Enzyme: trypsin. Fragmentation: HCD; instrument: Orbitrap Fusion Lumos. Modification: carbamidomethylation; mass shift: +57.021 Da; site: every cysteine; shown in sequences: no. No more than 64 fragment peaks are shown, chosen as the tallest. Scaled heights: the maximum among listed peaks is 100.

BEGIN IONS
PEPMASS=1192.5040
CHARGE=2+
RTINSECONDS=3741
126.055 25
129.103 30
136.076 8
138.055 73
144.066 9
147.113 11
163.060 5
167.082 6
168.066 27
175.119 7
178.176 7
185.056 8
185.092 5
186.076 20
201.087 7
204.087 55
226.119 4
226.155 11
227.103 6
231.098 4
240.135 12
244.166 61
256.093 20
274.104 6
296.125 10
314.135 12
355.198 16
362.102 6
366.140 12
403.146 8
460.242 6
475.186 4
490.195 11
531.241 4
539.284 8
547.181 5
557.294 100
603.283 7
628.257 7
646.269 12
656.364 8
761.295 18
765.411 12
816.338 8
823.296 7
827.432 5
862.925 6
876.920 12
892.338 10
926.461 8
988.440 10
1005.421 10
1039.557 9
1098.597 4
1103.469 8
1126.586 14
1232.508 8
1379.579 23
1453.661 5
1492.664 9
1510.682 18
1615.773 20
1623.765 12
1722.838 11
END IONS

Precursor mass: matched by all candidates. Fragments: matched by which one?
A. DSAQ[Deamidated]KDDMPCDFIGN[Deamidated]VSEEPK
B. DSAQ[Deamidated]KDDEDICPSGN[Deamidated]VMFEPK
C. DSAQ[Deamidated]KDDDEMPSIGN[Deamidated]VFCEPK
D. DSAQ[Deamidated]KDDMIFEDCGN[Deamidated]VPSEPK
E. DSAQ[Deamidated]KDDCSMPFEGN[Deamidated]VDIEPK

DSAQ[Deamidated]KDDMIFEDCGN[Deamidated]VPSEPK (D). The matched b and y ions number 9 for A, 7 for B, 7 for C, 17 for D and 8 for E.

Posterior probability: 0.99
Explained peaks: 129.103 -> y1-18, 147.113 -> y1, 167.082 -> internal PS-18, 185.056 -> b2-18, 185.092 -> internal PS, 201.087 -> internal AQ[Deamidated], 226.155 -> y2-18, 227.103 -> internal EP, 244.166 -> y2, 256.093 -> b3-18, 274.104 -> b3, 296.125 -> internal PSE-18, 314.135 -> internal PSE, 355.198 -> y3-18, 362.102 -> internal DDM, 403.146 -> b4, 460.242 -> y4, 475.186 -> internal DDMI, 490.195 -> internal KDDM, 531.241 -> b5, 539.284 -> y5-18, 557.294 -> y5, 628.257 -> b6-18, 646.269 -> b6, 656.364 -> y6, 761.295 -> b7, 892.338 -> b8, 988.440 -> y9, 1005.421 -> b9, 1103.469 -> y10, 1232.508 -> y11, 1379.579 -> y12, 1492.664 -> y13